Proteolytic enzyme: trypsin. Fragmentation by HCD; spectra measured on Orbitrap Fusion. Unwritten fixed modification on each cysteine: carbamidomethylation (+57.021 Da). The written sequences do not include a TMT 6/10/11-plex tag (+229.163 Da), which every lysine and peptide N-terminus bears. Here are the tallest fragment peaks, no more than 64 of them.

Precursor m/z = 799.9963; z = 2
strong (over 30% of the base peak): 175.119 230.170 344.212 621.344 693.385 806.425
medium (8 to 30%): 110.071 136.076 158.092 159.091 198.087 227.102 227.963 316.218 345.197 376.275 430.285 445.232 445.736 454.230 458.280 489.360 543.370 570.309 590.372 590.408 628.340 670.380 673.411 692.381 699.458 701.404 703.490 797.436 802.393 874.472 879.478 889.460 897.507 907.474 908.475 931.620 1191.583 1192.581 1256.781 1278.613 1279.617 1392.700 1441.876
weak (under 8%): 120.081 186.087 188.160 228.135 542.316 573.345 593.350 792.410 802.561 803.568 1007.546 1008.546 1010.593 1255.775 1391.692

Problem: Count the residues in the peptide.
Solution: Residues: 10.

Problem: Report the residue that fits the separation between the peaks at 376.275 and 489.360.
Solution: The match is leucine or isoleucine (L/I): gap 113.085, residue mass 113.084.

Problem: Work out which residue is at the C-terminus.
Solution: Lysine, i.e. K.

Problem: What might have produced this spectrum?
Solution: NPEVQVLTLK
Match probability: 99%
Not ruled out: none found

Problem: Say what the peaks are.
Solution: whole tag at 230.170; a1 at 316.218; b1 at 344.212; y1 at 376.275; y2 at 489.360; a3 at 542.316; b3 at 570.309; y3 at 590.408; y4 at 703.490; b5 at 797.436; y5 at 802.561; b6-NH3 at 879.478; y9 at 1255.775

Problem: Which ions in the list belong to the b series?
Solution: b1, b3 and b5.

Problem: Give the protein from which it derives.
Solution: Small ribosomal subunit protein mS25 (mRpS25, Q9VY28), residues 60 to 69.

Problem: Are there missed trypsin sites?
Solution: Missed cleavages: none.

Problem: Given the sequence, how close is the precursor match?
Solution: Theoretical m/z 799.9977; mass error -1.8 ppm.